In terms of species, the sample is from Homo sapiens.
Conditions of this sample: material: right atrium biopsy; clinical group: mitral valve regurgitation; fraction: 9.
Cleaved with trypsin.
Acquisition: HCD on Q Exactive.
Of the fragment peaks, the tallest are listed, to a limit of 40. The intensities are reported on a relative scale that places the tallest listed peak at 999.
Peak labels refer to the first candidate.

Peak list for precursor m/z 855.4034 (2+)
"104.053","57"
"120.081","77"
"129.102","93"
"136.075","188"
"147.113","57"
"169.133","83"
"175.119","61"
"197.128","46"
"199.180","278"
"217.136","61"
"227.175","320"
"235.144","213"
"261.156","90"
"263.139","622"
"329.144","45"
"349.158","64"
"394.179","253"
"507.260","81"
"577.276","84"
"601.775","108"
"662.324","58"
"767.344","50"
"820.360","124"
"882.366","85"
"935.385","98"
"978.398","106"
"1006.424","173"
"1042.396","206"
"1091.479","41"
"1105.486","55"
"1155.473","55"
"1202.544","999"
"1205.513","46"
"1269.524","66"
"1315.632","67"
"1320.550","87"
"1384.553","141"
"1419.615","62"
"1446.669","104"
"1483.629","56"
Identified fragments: y1 (147.113) | y2 (261.156) | y4 (507.260) | y6 (767.344) | y7 (882.366) | y8 (1042.396) | y9 (1155.473) | y10 (1269.524) | y11 (1384.553) | y12 (1483.629) | b2 (227.175) | y1-H2O (129.102) | y8-CH4SO (978.398) | y9-CH4SO (1091.479) | y11-CH4SO (1320.550) | y12-CH4SO (1419.615) | a2 (199.180) | VDN internal (329.144) | immonium M (104.053)
First choice: ILVDNLC(+57.02)DMEM(+15.99)VNK (very likely)
Mods: carbamidomethylation on C7 and oxidation on M11
Chemical formula: C70H120N18O25S3
Monoisotopic mass: 1708.7834 Da
Error: +5.2 ppm
Share of listed intensity explained: 36%
Cleavages seen: 10 of 13
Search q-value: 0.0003
Organism: Homo sapiens